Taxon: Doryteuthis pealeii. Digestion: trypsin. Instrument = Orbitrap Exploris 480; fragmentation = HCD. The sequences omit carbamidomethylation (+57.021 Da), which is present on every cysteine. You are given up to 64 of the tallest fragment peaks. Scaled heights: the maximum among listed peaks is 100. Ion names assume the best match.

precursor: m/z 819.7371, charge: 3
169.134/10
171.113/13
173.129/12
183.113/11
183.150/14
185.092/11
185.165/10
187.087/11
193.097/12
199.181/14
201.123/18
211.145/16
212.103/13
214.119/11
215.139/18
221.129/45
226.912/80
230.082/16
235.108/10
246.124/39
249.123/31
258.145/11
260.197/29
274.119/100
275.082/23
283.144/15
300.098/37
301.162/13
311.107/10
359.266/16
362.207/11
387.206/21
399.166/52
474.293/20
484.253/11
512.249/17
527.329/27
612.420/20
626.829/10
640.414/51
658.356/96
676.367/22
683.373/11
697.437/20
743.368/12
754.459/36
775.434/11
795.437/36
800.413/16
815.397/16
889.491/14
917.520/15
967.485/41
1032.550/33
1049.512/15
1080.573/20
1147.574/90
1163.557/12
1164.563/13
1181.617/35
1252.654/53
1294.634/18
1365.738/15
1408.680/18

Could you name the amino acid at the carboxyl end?
Lysine, K.

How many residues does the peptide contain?
21 residues.

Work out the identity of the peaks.
260.197  y2
301.162  b3
359.266  y3
474.293  y4
527.329  b5
612.420  a6
640.414  b6
658.356  y5-H2O
676.367  y5
697.437  b7
754.459  b8
775.434  y6
917.520  b9
1032.550  b10
1049.512  y8
1147.574  b11
1163.557  y9
1164.563  y9 M+1
1294.634  b12
1408.680  b13

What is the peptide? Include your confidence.
1) SGRLLLGGYDDFNCNVW(ox)DVLK (90%)